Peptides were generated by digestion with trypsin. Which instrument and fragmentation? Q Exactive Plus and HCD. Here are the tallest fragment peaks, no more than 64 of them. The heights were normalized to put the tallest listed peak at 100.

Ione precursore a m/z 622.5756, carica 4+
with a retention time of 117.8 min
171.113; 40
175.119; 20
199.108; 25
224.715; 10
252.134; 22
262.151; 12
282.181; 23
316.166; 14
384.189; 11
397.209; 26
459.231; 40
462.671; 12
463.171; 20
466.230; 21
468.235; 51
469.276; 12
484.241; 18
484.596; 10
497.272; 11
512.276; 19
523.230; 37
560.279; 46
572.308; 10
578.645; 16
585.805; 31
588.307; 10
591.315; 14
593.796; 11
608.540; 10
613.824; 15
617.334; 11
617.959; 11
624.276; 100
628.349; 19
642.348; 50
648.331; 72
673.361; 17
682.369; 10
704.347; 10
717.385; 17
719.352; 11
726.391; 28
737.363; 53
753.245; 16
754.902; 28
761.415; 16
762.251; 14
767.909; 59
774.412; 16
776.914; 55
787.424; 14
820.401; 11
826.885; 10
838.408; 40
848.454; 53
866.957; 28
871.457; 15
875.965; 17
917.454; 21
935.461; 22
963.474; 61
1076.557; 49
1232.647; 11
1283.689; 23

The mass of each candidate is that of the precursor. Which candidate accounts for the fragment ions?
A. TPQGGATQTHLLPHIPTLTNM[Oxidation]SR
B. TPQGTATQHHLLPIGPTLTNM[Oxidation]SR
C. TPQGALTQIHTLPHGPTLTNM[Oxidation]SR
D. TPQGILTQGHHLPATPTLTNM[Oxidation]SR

D = TPQGILTQGHHLPATPTLTNM[Oxidation]SR. The b and y ions that match come to 13 for A, 12 for B, 12 for C and 18 for D.

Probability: 99%
Ions assigned: 171.113 [a2] | 175.119 [y1] | 199.108 [b2] | 262.151 [y2] | 282.181 [int. LPA] | 384.189 [b4] | 459.231 [y8-H2O++] | 468.235 [y8++] | 469.276 [a5] | 484.596 [b14+++] | 497.272 [b5] | 523.230 [y4] | 560.279 [y5-CH4SO] | 585.805 [b11++] | 593.796 [y11-H2O++] | 624.276 [y5] | 642.348 [b12++] | 673.361 [y6-CH4SO] | 717.385 [b14-H2O++] | 719.352 [y6-H2O] | 726.391 [b14++] | 737.363 [y6] | 767.909 [b15-H2O++] | 774.412 [y7-CH4SO] | 776.914 [b15++] | 820.401 [y7-H2O] | 838.408 [y7] | 866.957 [b17-H2O++] | 875.965 [b17++] | 917.454 [y8-H2O] | 935.461 [y8] | 1283.689 [b12]